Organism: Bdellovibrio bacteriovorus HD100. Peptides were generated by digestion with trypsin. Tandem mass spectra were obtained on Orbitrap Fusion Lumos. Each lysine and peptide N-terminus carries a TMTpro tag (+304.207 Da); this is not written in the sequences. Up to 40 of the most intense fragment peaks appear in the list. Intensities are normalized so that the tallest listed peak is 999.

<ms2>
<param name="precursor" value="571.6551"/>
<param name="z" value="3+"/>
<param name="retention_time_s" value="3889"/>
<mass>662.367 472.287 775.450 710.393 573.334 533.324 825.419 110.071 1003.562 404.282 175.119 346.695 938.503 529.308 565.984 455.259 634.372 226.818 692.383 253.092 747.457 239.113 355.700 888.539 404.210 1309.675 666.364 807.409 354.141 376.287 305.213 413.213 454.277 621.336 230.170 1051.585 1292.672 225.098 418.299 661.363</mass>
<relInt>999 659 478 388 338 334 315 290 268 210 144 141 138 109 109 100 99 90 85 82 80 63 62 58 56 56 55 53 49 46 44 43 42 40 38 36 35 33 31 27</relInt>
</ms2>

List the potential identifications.
VEEIIDHTPTVR (firm, 99%)

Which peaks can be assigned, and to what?
immonium H 110.071
y(1) 175.119
int(DH-CO) 225.098
int(HT) 239.113
int(DH) 253.092
whole tag 305.213
y(6)-H2O(2+) 346.695
int(DHT) 354.141
y(6)(2+) 355.700
a(1) 376.287
y(7)-H2O(2+) 404.210
b(1) 404.282
y(7)(2+) 413.213
y(4)-H2O 454.277
y(4)-NH3 455.259
y(4) 472.287
b(2) 533.324
prec-NH3(3+) 565.984
y(5) 573.334
b(8)(2+) 621.336
a(3) 634.372
b(3) 662.367
y(6)-H2O 692.383
y(6) 710.393
a(4) 747.457
b(4) 775.450
y(7)-H2O 807.409
y(7) 825.419
b(5) 888.539
y(8) 938.503
b(6) 1003.562
y(9) 1051.585
y(11) 1309.675

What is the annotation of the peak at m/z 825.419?
That's y(7) at m/z 825.419, in other words the last 7 residues (DHTPTVR), charge 1+.

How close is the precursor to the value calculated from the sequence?
Theoretical m/z 571.6549; mass error +0.3 ppm.

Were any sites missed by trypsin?
None were missed.

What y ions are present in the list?
y1, y4, y5, y6, y7, y8, y9 and y11.